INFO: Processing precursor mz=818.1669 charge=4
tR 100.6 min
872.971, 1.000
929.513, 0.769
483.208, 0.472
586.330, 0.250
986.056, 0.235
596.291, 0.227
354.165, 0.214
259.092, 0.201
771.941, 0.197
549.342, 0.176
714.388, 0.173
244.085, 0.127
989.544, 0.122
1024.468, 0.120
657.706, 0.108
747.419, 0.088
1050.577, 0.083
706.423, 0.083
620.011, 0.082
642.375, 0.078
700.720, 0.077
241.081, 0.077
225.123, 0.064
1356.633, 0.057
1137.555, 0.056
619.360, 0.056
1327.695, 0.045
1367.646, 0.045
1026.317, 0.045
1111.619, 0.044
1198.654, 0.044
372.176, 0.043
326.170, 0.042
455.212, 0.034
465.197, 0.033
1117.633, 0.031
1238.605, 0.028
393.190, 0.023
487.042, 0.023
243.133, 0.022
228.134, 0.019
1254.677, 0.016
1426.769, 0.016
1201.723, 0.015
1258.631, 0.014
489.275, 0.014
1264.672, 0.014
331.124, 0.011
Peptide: [Gln->pyro-Glu]-QAQREDALELTEKLDQDWKEIQILMSR
Conf.: 90%
Close rivals: none
Modified residues: cyclisation to pyroglutamate on the N-terminus
Formula: C141H229N39O48S
Calculated mass: 3268.6398 Da
Matched intensity: 10%
Species: Mus musculus
Peak assignments: 393.190 y3 +MSR, 619.360 y5 +IL, 747.419 y6 +Q, 989.544 y8 +EI, 1117.633 y9 +K, 1024.468 b9, 1137.555 b10 +L, 1238.605 b11 +T, 1367.646 b12 +E

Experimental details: Organism(s): Mus musculus. Recorded for this sample: material: nuclear extract; extract: GFP-trap immunoprecipitate. The proteins underwent trypsin digestion. Instrument and fragmentation method: Q Exactive HF-X, HCD.